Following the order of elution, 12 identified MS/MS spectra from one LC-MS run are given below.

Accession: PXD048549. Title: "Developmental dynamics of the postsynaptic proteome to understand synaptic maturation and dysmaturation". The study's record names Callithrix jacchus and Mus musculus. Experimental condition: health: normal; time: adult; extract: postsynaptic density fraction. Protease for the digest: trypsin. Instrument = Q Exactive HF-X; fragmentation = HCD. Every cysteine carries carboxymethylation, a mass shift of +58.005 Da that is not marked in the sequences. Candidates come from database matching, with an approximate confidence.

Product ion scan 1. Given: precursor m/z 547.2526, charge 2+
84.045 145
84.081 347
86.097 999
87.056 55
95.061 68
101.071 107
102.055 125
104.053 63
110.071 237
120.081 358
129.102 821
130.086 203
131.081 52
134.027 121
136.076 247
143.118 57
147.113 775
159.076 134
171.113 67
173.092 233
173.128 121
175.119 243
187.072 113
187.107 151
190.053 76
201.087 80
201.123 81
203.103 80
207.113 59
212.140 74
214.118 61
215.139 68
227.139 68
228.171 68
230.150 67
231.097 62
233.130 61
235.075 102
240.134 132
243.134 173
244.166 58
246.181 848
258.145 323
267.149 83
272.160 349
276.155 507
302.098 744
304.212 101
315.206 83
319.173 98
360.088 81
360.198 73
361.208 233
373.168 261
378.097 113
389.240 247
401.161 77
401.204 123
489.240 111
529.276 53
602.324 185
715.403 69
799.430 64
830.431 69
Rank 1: CTDILEQGR via the M+1 peak
Assignment confidence: 0.85
Backbone bonds with an ion: 6 of 8
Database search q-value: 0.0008
Fragment matches: 84.045: immonium E-H2O, 86.097: immonium L/I, 101.071: immonium Q, 102.055: immonium E, 134.027: a1, 175.119: y1, 235.075: a2, 360.088: b3-H2O, 360.198: y3, 378.097: b3, 489.240: y4, 602.324: y5, 715.403: y6, 830.431: y7

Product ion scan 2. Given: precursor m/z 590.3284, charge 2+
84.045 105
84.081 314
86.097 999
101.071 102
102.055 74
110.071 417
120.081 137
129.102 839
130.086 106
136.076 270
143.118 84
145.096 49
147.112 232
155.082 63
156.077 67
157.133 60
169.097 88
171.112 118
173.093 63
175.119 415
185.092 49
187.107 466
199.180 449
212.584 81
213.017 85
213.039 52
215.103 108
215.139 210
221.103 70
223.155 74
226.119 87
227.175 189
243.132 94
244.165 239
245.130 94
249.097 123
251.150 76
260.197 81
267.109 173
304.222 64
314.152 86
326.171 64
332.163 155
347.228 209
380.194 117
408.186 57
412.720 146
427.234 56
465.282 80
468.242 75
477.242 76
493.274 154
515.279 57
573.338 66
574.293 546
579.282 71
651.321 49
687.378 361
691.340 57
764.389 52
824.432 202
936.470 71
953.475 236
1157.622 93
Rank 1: LIEHIGNLDR
Assignment confidence: 0.99
Backbone bonds with an ion: 5 of 9
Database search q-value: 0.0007
Fragment matches: 84.045: immonium E-H2O, 86.097: immonium L/I, 102.055: immonium E, 110.071: immonium H, 143.118: int(IG-CO), 171.112: int(IG), 175.119: y1, 199.180: a2, 215.139: int(IE-CO), 223.155: int(HI-CO), 227.175: b2, 243.132: int(IE), 249.097: int(EH-H2O), 251.150: int(HI), 267.109: int(EH), 380.194: int(IEH), 412.720: y7^2+, 465.282: a4, 468.242: y8-H2O^2+, 477.242: y8^2+, 493.274: b4, 574.293: y5, 687.378: y6, 824.432: y7, 953.475: y8

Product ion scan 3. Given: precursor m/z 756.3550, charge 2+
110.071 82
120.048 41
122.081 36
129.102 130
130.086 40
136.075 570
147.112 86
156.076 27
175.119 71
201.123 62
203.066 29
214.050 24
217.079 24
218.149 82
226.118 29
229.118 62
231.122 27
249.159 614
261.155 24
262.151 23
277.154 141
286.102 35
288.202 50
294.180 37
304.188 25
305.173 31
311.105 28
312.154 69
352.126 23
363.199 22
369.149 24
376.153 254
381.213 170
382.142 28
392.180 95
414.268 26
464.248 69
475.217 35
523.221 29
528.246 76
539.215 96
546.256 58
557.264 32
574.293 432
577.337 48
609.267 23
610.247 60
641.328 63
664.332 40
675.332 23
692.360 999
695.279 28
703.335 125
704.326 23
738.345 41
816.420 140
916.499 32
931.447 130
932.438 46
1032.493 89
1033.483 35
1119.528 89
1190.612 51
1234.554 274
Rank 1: YIDSTDLEPNTSR via the M+1 peak
Assignment confidence: 0.99
Backbone bonds with an ion: 10 of 12
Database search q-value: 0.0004
Fragment matches: 136.075: immonium Y, 175.119: y1, 201.123: int(ID-CO), 203.066: int(DS), 217.079: int(TD), 229.118: int(ID), 249.159: a2, 262.151: y2, 277.154: b2, 363.199: y3, 392.180: b3, 557.264: y5-NH3, 574.293: y5, 609.267: y11-NH3^2+, 703.335: y6, 816.420: y7, 931.447: y8, 1032.493: y9, 1119.528: y10, 1234.554: y11

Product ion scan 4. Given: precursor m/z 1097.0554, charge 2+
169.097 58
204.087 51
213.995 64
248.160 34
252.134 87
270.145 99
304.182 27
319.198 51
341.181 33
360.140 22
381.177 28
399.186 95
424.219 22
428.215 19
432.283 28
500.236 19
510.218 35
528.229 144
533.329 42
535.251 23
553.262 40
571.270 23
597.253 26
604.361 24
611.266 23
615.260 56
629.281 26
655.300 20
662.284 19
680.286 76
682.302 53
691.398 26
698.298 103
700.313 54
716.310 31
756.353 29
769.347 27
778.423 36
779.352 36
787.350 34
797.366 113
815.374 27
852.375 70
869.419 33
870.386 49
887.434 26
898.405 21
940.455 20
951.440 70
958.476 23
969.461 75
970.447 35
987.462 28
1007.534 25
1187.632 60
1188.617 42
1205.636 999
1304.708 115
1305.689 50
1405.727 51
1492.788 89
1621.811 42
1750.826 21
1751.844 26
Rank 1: ATPATEESTVPTTQSSATLATK via the M+1 peak
Assignment confidence: 0.98
Backbone bonds with an ion: 15 of 21
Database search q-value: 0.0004
Fragment matches: 169.097: int(PA), 248.160: y2, 252.134: b3-H2O, 270.145: b3, 319.198: y3, 341.181: b4, 360.140: int(TEE), 399.186: int(PATE), 424.219: b5-H2O, 428.215: int(PTTQ), 432.283: y4, 528.229: int(PATEE), 533.329: y5, 553.262: b6-H2O, 571.270: b6, 604.361: y6, 615.260: int(PATEES), 682.302: b7-H2O, 691.398: y7, 700.313: b7, 769.347: b8-H2O, 778.423: y8, 787.350: b8, 870.386: b9-H2O, 969.461: b10-H2O, 987.462: b10, 1007.534: y10, 1187.632: y12-H2O, 1188.617: y12-NH3, 1205.636: y12, 1304.708: y13, 1492.788: y15, 1621.811: y16

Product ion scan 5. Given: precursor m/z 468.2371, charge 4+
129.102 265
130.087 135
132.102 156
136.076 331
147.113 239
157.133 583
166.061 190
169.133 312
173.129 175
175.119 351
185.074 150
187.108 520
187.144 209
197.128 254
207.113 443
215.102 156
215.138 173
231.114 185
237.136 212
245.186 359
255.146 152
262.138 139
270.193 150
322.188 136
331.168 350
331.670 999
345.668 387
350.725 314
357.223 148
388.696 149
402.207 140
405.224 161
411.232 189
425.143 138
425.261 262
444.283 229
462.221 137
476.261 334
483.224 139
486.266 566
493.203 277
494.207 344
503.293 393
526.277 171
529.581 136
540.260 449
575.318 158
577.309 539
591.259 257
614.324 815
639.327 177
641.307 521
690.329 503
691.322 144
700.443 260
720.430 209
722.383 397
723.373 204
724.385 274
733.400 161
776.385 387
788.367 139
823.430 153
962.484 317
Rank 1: ALVHDGDTVSVHRPGFY
Assignment confidence: 0.85
Backbone bonds with an ion: 5 of 16
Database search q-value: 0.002
Fragment matches: 136.076: immonium Y, 157.133: a2, 345.668: b7-H2O^2+, 388.696: y6^2+, 483.224: y4, 529.581: y14^3+, 639.327: y5, 776.385: y6, 962.484: y8

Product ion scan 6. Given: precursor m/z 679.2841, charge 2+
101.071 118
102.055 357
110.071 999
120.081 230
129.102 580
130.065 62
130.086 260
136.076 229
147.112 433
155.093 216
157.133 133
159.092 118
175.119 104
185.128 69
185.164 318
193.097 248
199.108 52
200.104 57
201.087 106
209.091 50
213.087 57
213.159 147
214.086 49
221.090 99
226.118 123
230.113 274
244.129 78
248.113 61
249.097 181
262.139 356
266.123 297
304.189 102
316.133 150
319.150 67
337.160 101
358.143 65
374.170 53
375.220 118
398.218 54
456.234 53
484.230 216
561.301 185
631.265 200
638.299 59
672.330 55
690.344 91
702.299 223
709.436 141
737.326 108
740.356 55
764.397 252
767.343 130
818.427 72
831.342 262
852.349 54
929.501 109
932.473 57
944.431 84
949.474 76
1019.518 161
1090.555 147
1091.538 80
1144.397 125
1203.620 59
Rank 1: VLCMDWCKDK via the M+1 peak
Assignment confidence: 0.99
Backbone bonds with an ion: 6 of 9
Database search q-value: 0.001
Fragment matches: 129.102: y1-H2O, 130.086: y1-NH3, 147.112: y1, 159.092: immonium W, 185.164: a2, 213.159: b2, 244.129: y2-H2O, 262.139: y2, 374.170: b3, 737.326: y5, 852.349: y6, 1144.397: y8

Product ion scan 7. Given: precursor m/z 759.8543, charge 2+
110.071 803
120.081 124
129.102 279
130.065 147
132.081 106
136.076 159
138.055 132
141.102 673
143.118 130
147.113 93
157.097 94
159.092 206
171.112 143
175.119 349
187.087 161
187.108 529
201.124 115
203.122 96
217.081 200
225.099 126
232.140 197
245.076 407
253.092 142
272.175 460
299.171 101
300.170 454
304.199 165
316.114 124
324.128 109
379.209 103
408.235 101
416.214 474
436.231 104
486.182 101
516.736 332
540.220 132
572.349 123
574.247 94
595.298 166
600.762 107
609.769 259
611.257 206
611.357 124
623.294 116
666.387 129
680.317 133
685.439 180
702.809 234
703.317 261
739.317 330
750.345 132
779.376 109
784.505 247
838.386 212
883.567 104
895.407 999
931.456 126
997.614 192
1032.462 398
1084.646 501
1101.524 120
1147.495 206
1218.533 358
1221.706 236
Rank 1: LWADHGVQACFGR via the M+1 peak
Assignment confidence: 0.99
Backbone bonds with an ion: 12 of 12
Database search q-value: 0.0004
Fragment matches: 110.071: immonium H, 120.081: immonium F, 129.102: int(GV-CO), 157.097: int(GV), 159.092: immonium W, 175.119: y1, 225.099: int(DH-CO), 232.140: y2, 253.092: int(DH), 272.175: a2, 299.171: int(VQA), 300.170: b2, 324.128: int(ADH), 379.209: y3, 516.736: y9^2+, 540.220: y4, 574.247: y10^2+, 595.298: a5, 600.762: y11-H2O^2+, 609.769: y11^2+, 611.257: y5, 623.294: b5, 680.317: b6, 702.809: y12^2+, 703.317: y12^2+ M+1, 739.317: y6, 750.345: prec-H2O^2+, 779.376: b7, 838.386: y7, 895.407: y8, 1032.462: y9, 1147.495: y10, 1218.533: y11

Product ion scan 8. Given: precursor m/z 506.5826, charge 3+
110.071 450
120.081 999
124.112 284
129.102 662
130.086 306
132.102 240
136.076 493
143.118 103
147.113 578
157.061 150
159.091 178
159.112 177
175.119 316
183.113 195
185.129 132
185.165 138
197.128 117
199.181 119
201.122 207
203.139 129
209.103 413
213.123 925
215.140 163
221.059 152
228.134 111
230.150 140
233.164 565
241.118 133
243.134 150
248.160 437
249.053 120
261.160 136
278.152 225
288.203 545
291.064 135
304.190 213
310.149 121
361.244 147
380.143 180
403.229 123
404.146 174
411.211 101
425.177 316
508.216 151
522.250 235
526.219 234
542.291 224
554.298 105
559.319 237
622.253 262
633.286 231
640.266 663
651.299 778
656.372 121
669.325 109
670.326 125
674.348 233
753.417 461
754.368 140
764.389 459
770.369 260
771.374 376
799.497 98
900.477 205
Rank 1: HATDTNLIECLTK via the M+1 peak
Assignment confidence: 0.99
Backbone bonds with an ion: 11 of 12
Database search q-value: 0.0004
Fragment matches: 110.071: immonium H, 129.102: y1-H2O, 130.086: y1-NH3, 147.113: y1, 209.103: b2, 230.150: y2-H2O, 248.160: y2, 310.149: b3, 361.244: y3, 404.146: int(IEC), 425.177: b4, 508.216: b5-H2O, 522.250: y4, 526.219: b5, 622.253: b6-H2O, 633.286: y5-H2O, 640.266: b6, 651.299: y5, 764.389: y6

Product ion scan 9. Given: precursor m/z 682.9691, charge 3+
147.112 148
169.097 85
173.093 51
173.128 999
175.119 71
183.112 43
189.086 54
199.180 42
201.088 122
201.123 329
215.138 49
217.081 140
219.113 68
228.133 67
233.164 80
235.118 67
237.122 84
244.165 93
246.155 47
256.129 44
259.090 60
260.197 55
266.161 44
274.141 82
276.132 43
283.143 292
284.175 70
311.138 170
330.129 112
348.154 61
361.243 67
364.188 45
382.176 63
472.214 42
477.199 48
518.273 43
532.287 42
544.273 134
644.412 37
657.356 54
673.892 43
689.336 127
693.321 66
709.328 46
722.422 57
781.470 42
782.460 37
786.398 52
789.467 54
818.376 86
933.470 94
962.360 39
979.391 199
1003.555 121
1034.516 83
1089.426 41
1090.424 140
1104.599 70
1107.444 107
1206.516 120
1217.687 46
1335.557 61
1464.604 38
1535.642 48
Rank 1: TVYFAEEVQCEGNSFHK via the M+1 peak
Assignment confidence: 0.99
Backbone bonds with an ion: 13 of 16
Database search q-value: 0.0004
Fragment matches: 147.112: y1, 173.093: int(AE-CO), 173.128: a2, 183.112: b2-H2O, 201.088: int(AE), 201.123: b2, 219.113: int(FA), 228.133: int(VQ), 259.090: int(EE), 266.161: y2-H2O, 283.143: int(YF-CO), 284.175: y2, 311.138: int(YF), 330.129: int(AEE), 348.154: int(FAE), 364.188: b3, 382.176: int(YFA), 477.199: int(FAEE), 518.273: y4, 689.336: y6, 693.321: b6-H2O, 818.376: y7, 962.360: y8-NH3, 979.391: y8, 1089.426: y9-H2O, 1090.424: y9-NH3, 1107.444: y9, 1206.516: y10, 1335.557: y11, 1464.604: y12, 1535.642: y13

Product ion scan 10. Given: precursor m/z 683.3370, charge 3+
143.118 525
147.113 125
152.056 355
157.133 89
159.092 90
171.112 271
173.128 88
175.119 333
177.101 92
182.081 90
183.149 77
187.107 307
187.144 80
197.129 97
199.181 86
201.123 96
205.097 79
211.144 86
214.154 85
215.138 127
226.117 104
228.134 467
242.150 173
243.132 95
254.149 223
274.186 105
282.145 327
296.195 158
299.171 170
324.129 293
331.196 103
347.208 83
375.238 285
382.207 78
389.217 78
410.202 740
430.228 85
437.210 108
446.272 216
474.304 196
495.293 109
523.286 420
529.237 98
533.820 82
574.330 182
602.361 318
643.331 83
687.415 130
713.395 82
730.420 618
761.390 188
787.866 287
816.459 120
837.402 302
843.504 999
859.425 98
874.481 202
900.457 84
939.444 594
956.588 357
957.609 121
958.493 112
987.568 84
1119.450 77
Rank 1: AVGFVSEDEYLEIQGITR and a sodium ion in place of a proton (+21.982 Da), position not fixed by the fragments
Assignment confidence: 0.90
Fragment matches: 143.118: a2, 171.112: b2, 175.119: y1, 228.134: b3, 299.171: int(IQG), 446.272: y4, 574.330: y5, 687.415: y6, 787.866: y13^2+, 816.459: y7, 837.402: y14^2+, 939.444: y16^2+, 1119.450: b10

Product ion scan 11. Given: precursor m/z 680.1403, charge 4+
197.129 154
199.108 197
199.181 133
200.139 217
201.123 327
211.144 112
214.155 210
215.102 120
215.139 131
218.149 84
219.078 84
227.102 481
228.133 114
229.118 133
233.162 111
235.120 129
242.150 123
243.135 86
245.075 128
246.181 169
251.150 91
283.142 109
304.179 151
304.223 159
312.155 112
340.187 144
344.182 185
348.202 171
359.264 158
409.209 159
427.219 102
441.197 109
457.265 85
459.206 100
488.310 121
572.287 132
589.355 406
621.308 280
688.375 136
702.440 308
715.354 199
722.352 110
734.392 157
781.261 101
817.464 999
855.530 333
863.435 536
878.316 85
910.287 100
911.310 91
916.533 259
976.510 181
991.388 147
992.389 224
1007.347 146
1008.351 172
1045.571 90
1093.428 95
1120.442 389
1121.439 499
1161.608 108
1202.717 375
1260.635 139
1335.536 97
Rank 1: HLQQNIEIPEISLPIHPIITNVAK
Assignment confidence: 0.90
Backbone bonds with an ion: 8 of 23
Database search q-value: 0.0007
Fragment matches: 200.139: y2-H2O, 201.123: y2-NH3, 218.149: y2, 251.150: b2, 621.308: b5, 734.392: b6, 855.530: y8, 863.435: b7, 976.510: b8, 1202.717: y11

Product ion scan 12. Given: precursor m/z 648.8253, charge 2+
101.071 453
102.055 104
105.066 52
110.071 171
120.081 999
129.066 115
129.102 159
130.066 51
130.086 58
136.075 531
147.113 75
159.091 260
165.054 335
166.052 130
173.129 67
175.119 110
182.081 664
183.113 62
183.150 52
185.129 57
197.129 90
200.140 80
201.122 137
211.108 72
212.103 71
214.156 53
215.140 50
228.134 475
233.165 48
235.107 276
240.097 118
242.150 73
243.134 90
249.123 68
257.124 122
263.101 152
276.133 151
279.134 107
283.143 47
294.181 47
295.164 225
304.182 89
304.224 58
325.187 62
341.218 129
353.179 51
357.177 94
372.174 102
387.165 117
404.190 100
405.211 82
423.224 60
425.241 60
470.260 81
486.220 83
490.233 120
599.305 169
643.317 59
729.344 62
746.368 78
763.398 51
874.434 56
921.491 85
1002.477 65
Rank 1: LNLEEFQQLY
Assignment confidence: 0.99
Backbone bonds with an ion: 8 of 9
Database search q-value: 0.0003
Fragment matches: 101.071: immonium Q, 102.055: immonium E, 120.081: immonium F, 136.075: immonium Y, 182.081: y1, 200.140: a2, 211.108: b2-NH3, 214.156: int(QL-CO), 215.140: int(LE-CO), 228.134: b2, 242.150: int(QL), 243.134: int(LE), 257.124: int(QQ), 276.133: int(FQ), 295.164: y2, 341.218: b3, 357.177: int(NLE), 372.174: int(LEE), 404.190: int(FQQ), 405.211: y3-H2O, 423.224: y3, 470.260: b4, 486.220: int(NLEE), 599.305: b5, 729.344: b6-NH3, 746.368: b6, 874.434: b7, 1002.477: b8